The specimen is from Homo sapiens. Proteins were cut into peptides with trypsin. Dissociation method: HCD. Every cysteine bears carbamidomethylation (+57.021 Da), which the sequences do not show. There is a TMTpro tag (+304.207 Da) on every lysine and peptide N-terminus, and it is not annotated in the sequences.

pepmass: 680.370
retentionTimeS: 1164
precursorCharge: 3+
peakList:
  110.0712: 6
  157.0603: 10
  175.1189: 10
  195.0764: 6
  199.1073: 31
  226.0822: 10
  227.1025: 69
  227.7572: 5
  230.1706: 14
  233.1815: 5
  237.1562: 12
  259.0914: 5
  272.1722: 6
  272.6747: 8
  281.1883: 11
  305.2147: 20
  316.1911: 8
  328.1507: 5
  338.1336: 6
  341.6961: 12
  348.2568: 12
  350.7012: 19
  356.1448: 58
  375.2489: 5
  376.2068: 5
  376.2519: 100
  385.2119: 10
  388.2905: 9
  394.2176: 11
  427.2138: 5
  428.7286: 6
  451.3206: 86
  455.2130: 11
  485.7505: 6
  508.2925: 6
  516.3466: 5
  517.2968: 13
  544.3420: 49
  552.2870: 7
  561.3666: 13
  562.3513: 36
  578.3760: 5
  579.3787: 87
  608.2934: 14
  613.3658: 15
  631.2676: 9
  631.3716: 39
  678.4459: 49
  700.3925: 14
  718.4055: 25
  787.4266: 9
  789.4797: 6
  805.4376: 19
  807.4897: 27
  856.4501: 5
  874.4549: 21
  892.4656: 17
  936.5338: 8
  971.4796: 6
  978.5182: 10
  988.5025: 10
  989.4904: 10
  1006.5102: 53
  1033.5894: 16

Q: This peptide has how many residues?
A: Its length is 14 residues.

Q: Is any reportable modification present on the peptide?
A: No, none.

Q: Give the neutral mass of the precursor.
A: It comes to 2038.088 Da, via (m/z − 1.00728) × 3.

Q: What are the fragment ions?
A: 451.3206 (y1); 579.3787 (y2); 678.4459 (y3); 807.4897 (y4); 936.5338 (y5); 1033.5894 (y6); 517.2968 (y6^2); 376.2519 (b1); 544.3420 (b3); 631.3716 (b4); 718.4055 (b5); 805.4376 (b6); 892.4656 (b7); 1006.5102 (b8); 561.3666 (y2-H2O); 562.3513 (y2-NH3); 789.4797 (y4-H2O); 508.2925 (y6-H2O^2); 613.3658 (b4-H2O); 700.3925 (b5-H2O); 787.4266 (b6-H2O); 874.4549 (b7-H2O); 988.5025 (b8-H2O); 989.4904 (b8-NH3); 348.2568 (a1); 516.3466 (a3); 978.5182 (a8); 199.1073 (internal-PE-CO); 227.1025 (internal-PE); 259.0914 (internal-EE); 338.1336 (internal-PEE-H2O); 356.1448 (internal-PEE); 455.2130 (internal-PEEV); 305.2147 (intact tag)

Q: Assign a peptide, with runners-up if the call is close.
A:
1. APASSSSNPEEVQK (99%)

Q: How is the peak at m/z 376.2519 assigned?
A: The ion observed at m/z 376.2519 is b1. It represents the first residue (A), charge 1+.

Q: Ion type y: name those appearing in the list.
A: y1, y2, y3, y4, y5 and y6.